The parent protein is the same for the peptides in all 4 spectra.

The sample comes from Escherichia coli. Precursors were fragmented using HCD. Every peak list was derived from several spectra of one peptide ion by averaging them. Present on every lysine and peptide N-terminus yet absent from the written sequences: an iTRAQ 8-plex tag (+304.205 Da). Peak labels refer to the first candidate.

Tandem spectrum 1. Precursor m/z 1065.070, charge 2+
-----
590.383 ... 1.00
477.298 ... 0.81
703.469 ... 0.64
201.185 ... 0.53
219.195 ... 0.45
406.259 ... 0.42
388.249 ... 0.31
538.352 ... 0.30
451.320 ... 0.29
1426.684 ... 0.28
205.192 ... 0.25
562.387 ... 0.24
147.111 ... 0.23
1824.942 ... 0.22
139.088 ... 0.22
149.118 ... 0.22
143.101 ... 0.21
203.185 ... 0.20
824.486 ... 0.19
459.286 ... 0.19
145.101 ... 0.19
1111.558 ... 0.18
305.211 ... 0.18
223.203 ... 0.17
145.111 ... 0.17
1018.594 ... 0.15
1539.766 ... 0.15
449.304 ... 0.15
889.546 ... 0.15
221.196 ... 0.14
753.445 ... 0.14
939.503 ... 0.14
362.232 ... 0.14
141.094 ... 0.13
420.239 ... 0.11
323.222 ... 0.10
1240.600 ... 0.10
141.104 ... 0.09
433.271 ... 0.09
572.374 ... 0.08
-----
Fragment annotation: 451.32 is y1 +K | 538.35 is y2 +S | 753.45 is y4 +SQ | 824.49 is y5 +A | 939.50 is y6 +D | 1111.56 is y8 +GD | 1240.60 is y9 +E | 1426.68 is y10 +W | 1539.77 is y11 +I | 406.26 is b1 +T | 477.30 is b2 +A | 590.38 is b3 +I | 703.47 is b4 +I | 889.55 is b5 +W | 1018.59 is b6 +E | 459.29 is b2-H2O | 572.37 is b3-H2O | 449.30 is a2 | 562.39 is a3 | 305.21 is whole tag
Top hit: TAIIWEGDDASQSK
ID confidence: 0.99

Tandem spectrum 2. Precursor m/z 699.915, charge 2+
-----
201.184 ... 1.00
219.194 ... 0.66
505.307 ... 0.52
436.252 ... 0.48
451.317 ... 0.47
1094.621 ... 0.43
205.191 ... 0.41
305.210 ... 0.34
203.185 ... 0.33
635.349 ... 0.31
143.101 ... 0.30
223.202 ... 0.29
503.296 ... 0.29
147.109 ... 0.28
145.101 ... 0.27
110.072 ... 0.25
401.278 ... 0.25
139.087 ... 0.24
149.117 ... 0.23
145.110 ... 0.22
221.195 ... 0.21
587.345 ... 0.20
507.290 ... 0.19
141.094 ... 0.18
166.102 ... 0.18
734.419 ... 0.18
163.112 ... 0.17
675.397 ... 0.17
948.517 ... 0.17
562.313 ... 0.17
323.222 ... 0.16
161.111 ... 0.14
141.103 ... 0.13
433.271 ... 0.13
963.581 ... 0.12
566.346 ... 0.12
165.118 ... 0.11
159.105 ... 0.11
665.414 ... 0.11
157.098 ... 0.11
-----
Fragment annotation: 451.32 is y1 +K | 566.35 is y2 +D | 665.41 is y3 +V | 963.58 is y6 +AQV | 436.25 is b1 +M | 507.29 is b2 +A | 635.35 is b3 +Q | 734.42 is b4 +V | 948.52 is b6 +VD | 305.21 is whole tag
Top hit: MAQVVDK
ID confidence: 0.99

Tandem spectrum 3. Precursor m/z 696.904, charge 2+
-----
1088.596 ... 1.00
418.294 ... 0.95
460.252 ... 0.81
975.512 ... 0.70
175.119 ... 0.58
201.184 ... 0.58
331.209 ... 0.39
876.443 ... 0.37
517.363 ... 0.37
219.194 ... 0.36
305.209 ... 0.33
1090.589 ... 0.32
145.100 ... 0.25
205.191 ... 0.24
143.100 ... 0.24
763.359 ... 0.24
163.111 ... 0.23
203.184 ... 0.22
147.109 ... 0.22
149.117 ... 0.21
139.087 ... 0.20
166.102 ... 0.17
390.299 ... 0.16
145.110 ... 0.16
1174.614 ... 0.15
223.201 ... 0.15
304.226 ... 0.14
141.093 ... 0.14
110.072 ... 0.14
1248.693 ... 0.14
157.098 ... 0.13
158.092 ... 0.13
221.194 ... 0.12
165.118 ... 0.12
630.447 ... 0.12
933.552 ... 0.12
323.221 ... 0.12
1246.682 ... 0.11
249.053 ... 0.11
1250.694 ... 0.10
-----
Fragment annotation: 175.12 is y1 +R | 331.21 is y3 +GV | 460.25 is y4 +E | 763.36 is y7 +TSD | 876.44 is y8 +I | 975.51 is y9 +V | 418.29 is b1 +L | 517.36 is b2 +V | 630.45 is b3 +I | 933.55 is b6 +TSD | 158.09 is y1-NH3 | 390.30 is a1 | 157.10 is internal GV | 305.21 is whole tag
Top hit: LVITSDEGVR
ID confidence: 0.99

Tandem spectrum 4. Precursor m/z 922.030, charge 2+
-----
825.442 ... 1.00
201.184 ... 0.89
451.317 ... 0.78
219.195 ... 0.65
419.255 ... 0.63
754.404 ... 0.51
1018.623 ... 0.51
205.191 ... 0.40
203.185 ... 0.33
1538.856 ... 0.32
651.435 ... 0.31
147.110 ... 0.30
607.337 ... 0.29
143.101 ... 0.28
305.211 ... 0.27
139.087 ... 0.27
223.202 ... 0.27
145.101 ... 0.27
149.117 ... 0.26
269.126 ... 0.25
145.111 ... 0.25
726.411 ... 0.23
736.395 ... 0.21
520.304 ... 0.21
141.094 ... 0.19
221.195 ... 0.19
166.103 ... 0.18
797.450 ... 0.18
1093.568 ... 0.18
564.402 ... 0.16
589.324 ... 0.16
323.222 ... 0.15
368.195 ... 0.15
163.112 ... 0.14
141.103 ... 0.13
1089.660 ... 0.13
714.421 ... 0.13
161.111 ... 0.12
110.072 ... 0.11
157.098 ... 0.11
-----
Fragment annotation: 451.32 is y1 +K | 564.40 is y2 +I | 651.44 is y3 +S | 1018.62 is y7 | 1089.66 is y8 +A | 419.26 is b1 +N | 520.30 is b2 +T | 607.34 is b3 +S | 754.40 is b4 +F | 825.44 is b5 +A | 1093.57 is b8 +PGN | 589.32 is b3-H2O | 736.40 is b4-H2O | 726.41 is a4 | 797.45 is a5 | 269.13 is internal PGN | 368.20 is internal PGNV | 305.21 is whole tag
Top hit: NTSFAPGNVSIK
ID confidence: 0.99

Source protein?
Acetyl-coenzyme A synthetase (acs, P27550).

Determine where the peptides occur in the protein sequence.
NTSFAPGNVSIK (57-68), TAIIWEGDDASQSK (93-106), LVITSDEGVR (182-191), MAQVVDK (342-348).

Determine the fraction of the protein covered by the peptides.
Coverage = 43/652 residues = 7%.